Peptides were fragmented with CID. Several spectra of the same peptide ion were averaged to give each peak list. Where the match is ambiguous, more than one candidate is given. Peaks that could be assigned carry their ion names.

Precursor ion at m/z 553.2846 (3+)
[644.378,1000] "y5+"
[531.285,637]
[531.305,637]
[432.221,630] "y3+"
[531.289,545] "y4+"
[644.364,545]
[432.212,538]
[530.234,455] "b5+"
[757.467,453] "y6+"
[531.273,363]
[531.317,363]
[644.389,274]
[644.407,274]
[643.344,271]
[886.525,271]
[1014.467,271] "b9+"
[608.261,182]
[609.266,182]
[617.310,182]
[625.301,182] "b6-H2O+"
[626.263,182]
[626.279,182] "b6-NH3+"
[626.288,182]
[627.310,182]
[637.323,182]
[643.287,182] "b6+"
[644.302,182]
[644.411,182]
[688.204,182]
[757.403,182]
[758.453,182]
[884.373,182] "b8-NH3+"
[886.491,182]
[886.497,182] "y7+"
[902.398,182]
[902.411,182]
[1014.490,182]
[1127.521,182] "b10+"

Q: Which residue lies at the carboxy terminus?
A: Arginine [R].

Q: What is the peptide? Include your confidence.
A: SENAQLEELLVQER
Reliability: 0.99

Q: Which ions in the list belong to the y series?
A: y3, y4, y5, y6 and y7.

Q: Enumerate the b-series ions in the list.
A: b5, b6, b9 and b10.

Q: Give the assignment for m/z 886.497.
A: m/z 886.497 is due to y7+, that is, the last 7 residues (ELLVQER), charge 1+.